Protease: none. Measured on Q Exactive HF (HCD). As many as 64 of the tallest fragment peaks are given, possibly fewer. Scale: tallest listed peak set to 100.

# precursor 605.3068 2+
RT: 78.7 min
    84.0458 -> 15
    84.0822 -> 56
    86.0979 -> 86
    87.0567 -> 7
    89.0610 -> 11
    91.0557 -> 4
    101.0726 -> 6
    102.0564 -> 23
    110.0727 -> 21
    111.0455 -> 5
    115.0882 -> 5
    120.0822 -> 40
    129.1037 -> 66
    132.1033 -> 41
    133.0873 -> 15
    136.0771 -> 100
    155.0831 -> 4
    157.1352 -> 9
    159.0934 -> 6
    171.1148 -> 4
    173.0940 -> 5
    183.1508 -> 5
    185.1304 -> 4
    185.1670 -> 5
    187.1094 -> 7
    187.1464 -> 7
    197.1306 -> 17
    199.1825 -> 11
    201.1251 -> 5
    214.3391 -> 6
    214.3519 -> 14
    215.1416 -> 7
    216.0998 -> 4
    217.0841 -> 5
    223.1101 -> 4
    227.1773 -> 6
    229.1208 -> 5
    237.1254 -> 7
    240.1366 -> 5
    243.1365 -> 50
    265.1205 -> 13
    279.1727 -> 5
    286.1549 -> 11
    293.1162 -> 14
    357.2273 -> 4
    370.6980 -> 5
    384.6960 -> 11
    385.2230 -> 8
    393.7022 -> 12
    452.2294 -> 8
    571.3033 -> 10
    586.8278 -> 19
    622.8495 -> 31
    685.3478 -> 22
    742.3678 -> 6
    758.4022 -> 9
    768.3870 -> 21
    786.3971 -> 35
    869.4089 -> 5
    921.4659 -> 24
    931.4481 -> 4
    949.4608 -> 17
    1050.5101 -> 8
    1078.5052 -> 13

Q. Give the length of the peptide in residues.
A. Number of residues: 9.

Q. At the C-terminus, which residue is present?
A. Leucine or isoleucine [L/I].

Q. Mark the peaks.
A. 132.1033 (y1 +L) | 286.1549 (b2 +RE) | 385.2230 (b3 +V) | 571.3033 (b4 +W) | 685.3478 (b5 +N) | 786.3971 (b6 +T) | 393.7022 (b6^2+) | 949.4608 (b7 +Y) | 1078.5052 (b8 +E) | 243.1365 (y2-18) | 768.3870 (b6-18) | 384.6960 (b6-18^2+) | 931.4481 (b7-18) | 357.2273 (a3) | 758.4022 (a6) | 921.4659 (a7) | 1050.5101 (a8) | 201.1251 (internal EV-28) | 216.0998 (internal NT) | 229.1208 (internal EV) | 237.1254 (internal TY-28) | 265.1205 (internal TY) | 293.1162 (internal YE) | 84.0458 (E-18 immonium) | 86.0979 (L/I immonium) | 87.0567 (N immonium) | 102.0564 (E immonium) | 136.0771 (Y immonium) | 159.0934 (W immonium)

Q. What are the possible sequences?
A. REVWNTYEL
Chance of being right: 0.99
Not ruled out: -

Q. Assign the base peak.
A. The ion Y immonium gives the peak at m/z 136.0771; it corresponds to the immonium ion of tyrosine.

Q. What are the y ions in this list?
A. y1.